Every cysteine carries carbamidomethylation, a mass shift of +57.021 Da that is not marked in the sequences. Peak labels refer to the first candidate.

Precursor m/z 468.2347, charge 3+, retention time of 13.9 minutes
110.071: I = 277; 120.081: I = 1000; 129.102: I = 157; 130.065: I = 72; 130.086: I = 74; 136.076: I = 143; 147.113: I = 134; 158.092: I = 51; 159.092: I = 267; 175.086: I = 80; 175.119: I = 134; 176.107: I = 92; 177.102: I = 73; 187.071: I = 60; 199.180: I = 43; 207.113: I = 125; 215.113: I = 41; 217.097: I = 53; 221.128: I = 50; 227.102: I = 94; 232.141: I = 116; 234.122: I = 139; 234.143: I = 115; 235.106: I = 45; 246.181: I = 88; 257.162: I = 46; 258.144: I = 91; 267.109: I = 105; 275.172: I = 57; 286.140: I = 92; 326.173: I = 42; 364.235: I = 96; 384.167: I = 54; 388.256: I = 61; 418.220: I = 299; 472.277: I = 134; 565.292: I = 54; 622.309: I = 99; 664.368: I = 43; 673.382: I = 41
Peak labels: 175.119 = y1 +R | 232.141 = y2 +G | 418.220 = y3 +W | 565.292 = y4 +F | 622.309 = y5 +G | 364.235 = b3 +LIH | 158.092 = y1-NH3 | 215.113 = y2-NH3 | 199.180 = a2 | 187.071 = EG internal | 267.109 = HE internal | 110.071 = imm. H | 120.081 = imm. F | 159.092 = imm. W
Best match: LIHEGGSSGFWGR, 99%
Mods: none
Chemical formula: C63H91N19O18
Monoisotopic mass: 1401.6789 Da
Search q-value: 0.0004
Neutral mass: 1401.682 Da

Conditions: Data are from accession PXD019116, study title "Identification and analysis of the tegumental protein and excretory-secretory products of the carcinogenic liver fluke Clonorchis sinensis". Species listed for the study: Rattus norvegicus and Clonorchis sinensis. Conditions of this sample: time: adult stage. The digestion used trypsin. Data were collected on LTQ Orbitrap Elite.